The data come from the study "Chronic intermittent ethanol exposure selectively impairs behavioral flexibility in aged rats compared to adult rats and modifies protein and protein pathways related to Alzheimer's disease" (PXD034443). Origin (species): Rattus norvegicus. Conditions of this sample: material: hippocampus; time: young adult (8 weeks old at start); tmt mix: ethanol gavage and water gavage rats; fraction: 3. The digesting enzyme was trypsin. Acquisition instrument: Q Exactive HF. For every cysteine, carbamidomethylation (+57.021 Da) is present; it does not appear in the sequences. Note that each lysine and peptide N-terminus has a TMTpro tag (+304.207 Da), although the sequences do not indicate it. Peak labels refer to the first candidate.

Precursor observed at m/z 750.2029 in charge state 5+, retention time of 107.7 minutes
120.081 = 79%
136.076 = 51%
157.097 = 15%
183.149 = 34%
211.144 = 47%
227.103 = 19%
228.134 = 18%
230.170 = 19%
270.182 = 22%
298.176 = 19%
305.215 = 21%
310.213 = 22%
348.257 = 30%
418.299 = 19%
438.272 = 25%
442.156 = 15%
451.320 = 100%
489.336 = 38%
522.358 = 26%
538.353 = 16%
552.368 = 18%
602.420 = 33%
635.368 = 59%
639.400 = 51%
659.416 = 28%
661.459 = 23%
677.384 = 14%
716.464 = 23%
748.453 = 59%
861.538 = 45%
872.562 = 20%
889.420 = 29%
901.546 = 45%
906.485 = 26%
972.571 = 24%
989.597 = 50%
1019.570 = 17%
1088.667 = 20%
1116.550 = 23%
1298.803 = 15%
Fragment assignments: 451.320 (y1 +K) | 552.368 (y2 +T) | 639.400 (y3 +S) | 418.299 (b1 +L) | 489.336 (b2 +A) | 602.420 (b3 +I) | 716.464 (b4 +N) | 901.546 (b6 +QG) | 136.076 (imm Y) | 305.215 (intact tag)
Peptide matches: {"LAINQGMEVDLVTGLAIEEACYAQTISTK": 0.90}
Calculated mass: 3745.9767 Da
Backbone bonds with an ion: 8 of 28
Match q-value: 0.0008
Protein match: Methylglutaconyl-CoA hydratase, mitochondrial (Auh, F1LU71)